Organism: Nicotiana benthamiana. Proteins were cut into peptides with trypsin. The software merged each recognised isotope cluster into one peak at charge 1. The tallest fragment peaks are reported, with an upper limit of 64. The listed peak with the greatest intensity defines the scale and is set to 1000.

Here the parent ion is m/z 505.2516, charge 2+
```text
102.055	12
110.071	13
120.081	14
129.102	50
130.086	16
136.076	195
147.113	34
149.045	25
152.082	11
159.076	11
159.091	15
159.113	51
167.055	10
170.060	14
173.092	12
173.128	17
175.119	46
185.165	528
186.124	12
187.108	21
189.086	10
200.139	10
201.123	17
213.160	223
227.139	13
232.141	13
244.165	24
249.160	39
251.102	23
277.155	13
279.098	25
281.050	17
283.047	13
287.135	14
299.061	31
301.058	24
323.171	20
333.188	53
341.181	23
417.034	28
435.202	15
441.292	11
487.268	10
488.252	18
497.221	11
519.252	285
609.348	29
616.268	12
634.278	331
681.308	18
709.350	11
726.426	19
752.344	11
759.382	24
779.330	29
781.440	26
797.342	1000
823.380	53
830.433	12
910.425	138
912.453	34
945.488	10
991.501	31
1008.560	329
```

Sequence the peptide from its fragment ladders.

The uncharged mass of the precursor at m/z 505.2516 (2+) is 1008.489 Da.

y-ion ladder, read starting at the C-terminus, from H2O plus a proton (19.018):
y1 175.119: +156.101 = R
y2 232.141: +57.022 = G
y3 333.188: +101.047 = T
y 519.252: +186.064 = a gap that may be W, or A + D, or E + G (this step gives no order)
y 634.278: +115.026 = D
y 797.342: +163.064 = Y
y 910.425: +113.083 = L/I
Beyond the last y ion, up to the whole peptide (MH+): 99.07 = V

The steps fix VLYD<gap 186.064>TGR, where a mass stands for residues that they leave open. Mass does not tell L from I, so L stands for either.

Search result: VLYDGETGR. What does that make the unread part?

GE accounts for the 186.064 gap (calc. 186.064).
The whole peptide comes to 1008.488 Da, against 1008.489 measured.

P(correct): 99%
Fragment matches: 102.055 -> Imm-E; 136.076 -> Imm-Y; 159.076 -> internal TG; 175.119 -> y(1); 185.165 -> a(2); 213.160 -> b(2); 232.141 -> y(2); 249.160 -> internal LY-CO; 251.102 -> internal YD-CO; 277.155 -> internal LY; 279.098 -> internal YD; 333.188 -> y(3); 519.252 -> y(5); 616.268 -> y(6)-H2O; 634.278 -> y(6); 779.330 -> y(7)-H2O; 797.342 -> y(7); 910.425 -> y(8)